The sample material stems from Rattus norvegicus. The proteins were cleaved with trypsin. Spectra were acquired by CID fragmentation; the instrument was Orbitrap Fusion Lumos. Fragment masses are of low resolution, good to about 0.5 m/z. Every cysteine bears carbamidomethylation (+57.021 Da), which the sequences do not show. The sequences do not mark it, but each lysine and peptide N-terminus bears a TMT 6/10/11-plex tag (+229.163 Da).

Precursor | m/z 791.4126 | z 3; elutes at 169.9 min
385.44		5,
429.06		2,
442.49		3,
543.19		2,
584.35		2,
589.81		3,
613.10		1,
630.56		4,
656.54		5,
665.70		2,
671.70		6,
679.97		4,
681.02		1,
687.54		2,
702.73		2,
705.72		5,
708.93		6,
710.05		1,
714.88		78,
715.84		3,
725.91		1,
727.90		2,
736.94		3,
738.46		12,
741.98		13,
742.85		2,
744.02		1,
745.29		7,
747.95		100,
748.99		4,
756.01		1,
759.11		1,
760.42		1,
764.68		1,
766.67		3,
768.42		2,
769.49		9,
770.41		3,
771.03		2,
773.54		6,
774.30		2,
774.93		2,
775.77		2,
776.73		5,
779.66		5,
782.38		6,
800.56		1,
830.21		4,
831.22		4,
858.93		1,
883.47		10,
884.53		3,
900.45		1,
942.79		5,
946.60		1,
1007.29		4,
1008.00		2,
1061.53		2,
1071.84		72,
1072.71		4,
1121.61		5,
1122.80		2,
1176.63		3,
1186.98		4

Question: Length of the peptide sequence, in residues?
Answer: The peptide is 19 residues long.

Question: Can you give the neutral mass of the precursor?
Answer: It comes to 2371.216 Da, via (m/z − 1.00728) × 3.

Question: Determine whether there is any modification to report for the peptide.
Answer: No reportable modification.

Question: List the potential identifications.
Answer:
1) QGQIINPSEDPHLPQEEVL (0.99)

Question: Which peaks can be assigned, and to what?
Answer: 1176.63 is y10, 745.29 is y13++, 1008.00 is y18++, 769.49 is b5, 883.47 is b6, 773.54 is b12++, 830.21 is b13++, 942.79 is b15++, 1007.29 is b16++, 1071.84 is b17++, 770.41 is b5 isotope, 884.53 is b6 isotope

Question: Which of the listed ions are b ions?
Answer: b5, b6, b12, b13, b15, b16 and b17.

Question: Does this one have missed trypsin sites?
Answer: None were missed.